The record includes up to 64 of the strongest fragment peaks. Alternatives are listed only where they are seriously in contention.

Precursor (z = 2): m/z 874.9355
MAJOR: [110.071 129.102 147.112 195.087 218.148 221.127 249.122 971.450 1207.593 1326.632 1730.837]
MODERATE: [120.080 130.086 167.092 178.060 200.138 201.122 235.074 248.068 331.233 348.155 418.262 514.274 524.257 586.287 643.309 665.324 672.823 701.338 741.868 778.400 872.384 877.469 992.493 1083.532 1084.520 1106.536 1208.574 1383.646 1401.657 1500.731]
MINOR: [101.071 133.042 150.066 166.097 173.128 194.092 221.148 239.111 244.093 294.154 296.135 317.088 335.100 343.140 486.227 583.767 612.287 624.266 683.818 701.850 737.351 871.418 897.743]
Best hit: TFVGHTNDVLSC(+57.02)SIAK - 99%
Chemical formula: C75H121N21O25S | Theoretical neutral mass: 1747.8563 Da | Share of listed intensity explained: 82% | Bond coverage: 14 of 15 | Neutral mass: 1747.856 Da | Stretches of unproven order: T1-F2
Assignments:
* 147.112 = y1
* 218.148 = y2
* 331.233 = y3
* 418.262 = y4
* 665.324 = y6
* 778.400 = y7
* 877.469 = y8
* 992.493 = y9
* 1106.536 = y10
* 1207.593 = y11
* 672.823 = y12++
* 1401.657 = y13
* 701.338 = y13++
* 1500.731 = y14
* 249.122 = b2
* 643.309 = b6
* 872.384 = b8
* 971.450 = b9
* 486.227 = b9++
* 1084.520 = b10
* 586.287 = b11++
* 129.102 = y1-H2O
* 130.086 = y1-NH3
* 200.138 = y2-H2O
* 201.122 = y2-NH3
* 1326.632 = y12-H2O
* 1383.646 = y13-H2O
* 741.868 = y14-H2O++
* 524.257 = b5-H2O
* 221.127 = a2
* 167.092 = internal GH-CO
* 195.087 = internal GH
* 239.111 = internal HT
* 248.068 = internal SC(+57.02)
* 294.154 = internal VGH
* 296.135 = internal GHT
* 317.088 = internal SC(+57.02)S-H2O
* 335.100 = internal SC(+57.02)S
* 110.071 = Imm-H
* 120.080 = Imm-F
* 133.042 = Imm-C(cam)

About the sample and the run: The digestion used trypsin. Instrument: Q Exactive. These are deconvoluted peaks, so an ion of higher charge, the precursor included, can appear at its 1+ m/z.